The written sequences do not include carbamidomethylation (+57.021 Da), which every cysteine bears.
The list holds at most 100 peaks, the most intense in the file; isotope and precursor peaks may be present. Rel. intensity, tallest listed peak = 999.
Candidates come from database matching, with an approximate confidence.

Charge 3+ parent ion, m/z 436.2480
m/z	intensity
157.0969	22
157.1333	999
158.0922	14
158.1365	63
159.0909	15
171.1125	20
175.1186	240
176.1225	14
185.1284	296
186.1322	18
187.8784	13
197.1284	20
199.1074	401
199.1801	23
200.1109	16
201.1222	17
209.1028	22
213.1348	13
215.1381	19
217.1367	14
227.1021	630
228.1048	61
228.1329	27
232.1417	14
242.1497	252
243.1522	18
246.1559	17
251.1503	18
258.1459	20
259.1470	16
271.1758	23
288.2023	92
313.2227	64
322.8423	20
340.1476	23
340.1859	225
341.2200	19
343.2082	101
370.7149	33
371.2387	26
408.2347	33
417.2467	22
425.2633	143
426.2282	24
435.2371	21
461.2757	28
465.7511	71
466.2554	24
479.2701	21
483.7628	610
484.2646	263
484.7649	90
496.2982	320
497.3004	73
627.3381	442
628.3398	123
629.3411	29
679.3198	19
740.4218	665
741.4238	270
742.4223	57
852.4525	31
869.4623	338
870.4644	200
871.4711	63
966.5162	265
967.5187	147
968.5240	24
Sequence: AIGVPELMAHLR
Chance of being right: 0.99
Calculated mass: 1305.7227 Da; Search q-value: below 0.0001; Protein: tRNA dimethylallyltransferase (miaA, Q5LSV5); Neutral mass: 1305.722 Da; Order not fixed by the main ion series: A1-I2
Marked peaks: 157.0969 = internal GV, 157.1333 = a2, 158.0922 = y1-17, 158.1365 = a2+i, 171.1125 = internal IG, 175.1186 = y1, 176.1225 = y1+i, 185.1284 = b2, 186.1322 = b2+i, 197.1284 = internal VP, 199.1074 = internal PE-28, 200.1109 = internal PE-28+i, 209.1028 = internal AH, 213.1348 = y3^2, 227.1021 = internal PE, 228.1048 = internal PE+i, 242.1497 = b3, 243.1522 = b3+i, 251.1503 = internal HL, 271.1758 = y2-17, 288.2023 = y2, 313.2227 = a4, 340.1859 = internal PEL, 341.2200 = b4, 370.7149 = y6^2, 408.2347 = y3-17, 425.2633 = y3, 426.2282 = y7-18^2, 479.2701 = y4-17, 483.7628 = y8^2, 484.2646 = y8^2+i, 484.7649 = y8^2+2i, 496.2982 = y4, 497.3004 = y4+i, 627.3381 = y5, 628.3398 = y5+i, 629.3411 = y5+2i, 679.3198 = internal PELMAH, 740.4218 = y6, 741.4238 = y6+i, 742.4223 = y6+2i, 869.4623 = y7, 870.4644 = y7+i, 871.4711 = y7+2i, 966.5162 = y8, 967.5187 = y8+i, 968.5240 = y8+2i

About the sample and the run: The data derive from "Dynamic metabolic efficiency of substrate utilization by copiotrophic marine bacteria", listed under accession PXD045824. The study covers Alteromonas macleodii and Ruegeria pomeroyi DSS-3. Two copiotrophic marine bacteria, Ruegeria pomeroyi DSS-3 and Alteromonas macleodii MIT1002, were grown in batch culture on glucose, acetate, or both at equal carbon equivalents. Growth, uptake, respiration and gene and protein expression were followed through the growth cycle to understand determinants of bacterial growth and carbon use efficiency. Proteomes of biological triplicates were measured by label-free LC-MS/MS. Conditions of this sample: strain: DSS-3; material: cells; medium: acetate. The proteins underwent trypsin digestion. Instrument = Orbitrap Fusion.